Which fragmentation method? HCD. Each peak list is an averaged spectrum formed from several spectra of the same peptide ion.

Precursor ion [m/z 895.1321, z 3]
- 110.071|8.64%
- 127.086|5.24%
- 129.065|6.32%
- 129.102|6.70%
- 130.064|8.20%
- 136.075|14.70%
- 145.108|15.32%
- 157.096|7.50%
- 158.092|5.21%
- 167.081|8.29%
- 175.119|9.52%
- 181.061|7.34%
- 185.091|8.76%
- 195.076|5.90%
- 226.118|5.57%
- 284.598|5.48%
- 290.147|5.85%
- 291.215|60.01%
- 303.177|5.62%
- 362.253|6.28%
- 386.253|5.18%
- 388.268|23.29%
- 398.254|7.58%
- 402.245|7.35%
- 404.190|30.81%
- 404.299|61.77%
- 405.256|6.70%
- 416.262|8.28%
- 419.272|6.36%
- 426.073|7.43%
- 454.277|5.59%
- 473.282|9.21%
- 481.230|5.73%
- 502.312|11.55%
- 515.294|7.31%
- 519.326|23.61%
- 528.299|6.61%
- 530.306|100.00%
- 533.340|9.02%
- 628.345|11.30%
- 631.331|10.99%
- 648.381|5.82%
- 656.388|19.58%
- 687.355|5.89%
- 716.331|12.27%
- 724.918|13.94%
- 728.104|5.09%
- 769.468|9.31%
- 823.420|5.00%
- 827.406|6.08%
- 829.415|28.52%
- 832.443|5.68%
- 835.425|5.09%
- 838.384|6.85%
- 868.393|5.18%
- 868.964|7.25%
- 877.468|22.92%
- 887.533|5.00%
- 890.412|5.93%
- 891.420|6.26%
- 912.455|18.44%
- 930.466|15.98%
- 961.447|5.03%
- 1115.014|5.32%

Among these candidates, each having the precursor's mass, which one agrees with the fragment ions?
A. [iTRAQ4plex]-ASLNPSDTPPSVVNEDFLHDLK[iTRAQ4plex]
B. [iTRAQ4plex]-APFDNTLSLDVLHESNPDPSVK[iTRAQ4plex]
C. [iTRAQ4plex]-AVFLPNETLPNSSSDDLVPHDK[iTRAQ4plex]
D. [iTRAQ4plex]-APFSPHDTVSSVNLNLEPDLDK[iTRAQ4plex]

The answer is A. b and y ions that find a matching peak: 11 for A, 1 for B, 1 for C and 3 for D.

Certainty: very high
Labelled peaks: 291.215 -> y1 | 404.299 -> y2 | 519.326 -> y3 | 656.388 -> y4 | 769.468 -> y5 | 877.468 -> y14++ | 823.420 -> y21+++ | 303.177 -> b2 | 416.262 -> b3 | 530.306 -> b4 | 829.415 -> b7 | 930.466 -> b8 | 398.254 -> b3-H2O | 912.455 -> b8-H2O | 388.268 -> a3 | 502.312 -> a4 | 157.096 -> PS-CO internal | 167.081 -> PS-H2O internal | 185.091 -> PS internal | 110.071 -> Imm-H | 145.108 -> intact tag